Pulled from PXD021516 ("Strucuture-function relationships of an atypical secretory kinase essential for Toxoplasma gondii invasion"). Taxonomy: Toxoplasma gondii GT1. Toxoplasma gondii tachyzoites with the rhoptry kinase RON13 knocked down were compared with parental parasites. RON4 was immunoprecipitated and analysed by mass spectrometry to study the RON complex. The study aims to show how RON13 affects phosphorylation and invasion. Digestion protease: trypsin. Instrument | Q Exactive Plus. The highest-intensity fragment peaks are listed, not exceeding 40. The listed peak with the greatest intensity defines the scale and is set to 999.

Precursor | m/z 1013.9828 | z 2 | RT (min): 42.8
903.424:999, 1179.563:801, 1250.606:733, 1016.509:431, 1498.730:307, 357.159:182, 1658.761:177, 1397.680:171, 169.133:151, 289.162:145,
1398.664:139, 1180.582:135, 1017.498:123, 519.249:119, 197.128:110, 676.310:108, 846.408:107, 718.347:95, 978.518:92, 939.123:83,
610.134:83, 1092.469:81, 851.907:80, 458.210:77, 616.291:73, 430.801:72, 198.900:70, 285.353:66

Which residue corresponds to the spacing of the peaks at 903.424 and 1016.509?
The residue mass of leucine or isoleucine (L/I) is 113.084, which matches the gap of 113.085.

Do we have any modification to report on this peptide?
The answer is yes: carbamidomethylation on C5.

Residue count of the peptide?
It contains 18 residues.

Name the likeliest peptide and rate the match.
ATPVC[Carbamidomethyl]TFAYLGQAQTENR
How sure: secure
Not ruled out: none close

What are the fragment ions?
289.162 → y2
519.249 → y4
718.347 → y6
846.408 → y7
903.424 → y8
1016.509 → y9
1179.563 → y10
1250.606 → y11
1397.680 → y12
1498.730 → y13
1658.761 → y14
169.133 → internal-PV-28
197.128 → internal-PV
357.159 → internal-PVC[Carbamidomethyl]
676.310 → internal-PVC[Carbamidomethyl]TFA

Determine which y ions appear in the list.
y2, y4, y6, y7, y8, y9, y10, y11, y12, y13 and y14.

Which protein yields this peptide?
Kelch repeat-containing protein (TGGT1_321420, A0A125YHQ0), residues 391 to 408.